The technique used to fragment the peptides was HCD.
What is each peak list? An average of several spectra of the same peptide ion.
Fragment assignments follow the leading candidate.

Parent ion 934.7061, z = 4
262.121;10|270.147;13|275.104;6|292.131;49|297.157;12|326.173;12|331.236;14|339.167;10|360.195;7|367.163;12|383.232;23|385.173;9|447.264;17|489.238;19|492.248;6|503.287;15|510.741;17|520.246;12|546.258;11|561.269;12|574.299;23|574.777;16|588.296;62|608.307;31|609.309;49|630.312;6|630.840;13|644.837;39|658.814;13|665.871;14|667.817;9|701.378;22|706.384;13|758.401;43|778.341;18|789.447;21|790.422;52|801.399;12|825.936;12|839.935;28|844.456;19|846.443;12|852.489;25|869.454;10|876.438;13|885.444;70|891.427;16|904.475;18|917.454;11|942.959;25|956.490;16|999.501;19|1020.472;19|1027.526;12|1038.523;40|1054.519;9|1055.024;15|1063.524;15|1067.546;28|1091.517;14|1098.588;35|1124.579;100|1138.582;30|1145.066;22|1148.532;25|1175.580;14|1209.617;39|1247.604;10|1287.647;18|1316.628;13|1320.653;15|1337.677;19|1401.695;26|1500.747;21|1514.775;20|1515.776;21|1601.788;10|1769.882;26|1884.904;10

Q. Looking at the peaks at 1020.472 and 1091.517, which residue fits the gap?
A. Difference 71.045, in line with alanine (A) (residue mass 71.037).

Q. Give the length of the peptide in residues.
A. Number of residues: 35.

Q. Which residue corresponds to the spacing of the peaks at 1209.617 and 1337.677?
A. The gap amounts to 128.060; the matching residue is glutamine (Q) at residue mass 128.059.

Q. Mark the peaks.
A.
m/z 331.236: y3 +LAK
m/z 503.287: y5 +GD
m/z 789.447: y8 +SAK
m/z 904.475: y9 +D
m/z 1067.546: y10 +Y
m/z 1138.582: y11 +A
m/z 1209.617: y12 +A
m/z 1337.677: y13 +Q
m/z 1500.747: y14 +Y
m/z 1601.788: y15 +T
m/z 801.399: y15^2
m/z 1769.882: y17 +PA
m/z 885.444: y17^2
m/z 1884.904: y18 +D
m/z 942.959: y18^2
m/z 999.501: y19^2 +I
m/z 1063.524: y20^2 +Q
m/z 1145.066: y21^2 +Y
m/z 262.121: b2 +NF
m/z 778.341: b7
m/z 891.427: b8 +I
m/z 1020.472: b9 +E
m/z 510.741: b9^2
m/z 1091.517: b10 +A
m/z 546.258: b10^2
m/z 1148.532: b11 +G
m/z 1247.604: b12 +V
m/z 667.817: b13^2 +S
m/z 1320.653: y13-NH3
m/z 876.438: y17-H2O^2
m/z 1054.519: y20-H2O^2
m/z 1055.024: y20-NH3^2
m/z 1316.628: b13-H2O
m/z 658.814: b13-H2O^2
m/z 917.454: b17-H2O^2
m/z 270.147: int PAT
m/z 292.131: int YQ
m/z 326.173: int IDP
m/z 385.173: int DPAT
m/z 492.248: int SLYQ
m/z 520.246: int YQID
m/z 561.269: int PATYQ

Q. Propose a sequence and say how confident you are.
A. NFKEGSDIEAGVSLYQIDPATYQAAYDSAKGDLAK [very strong]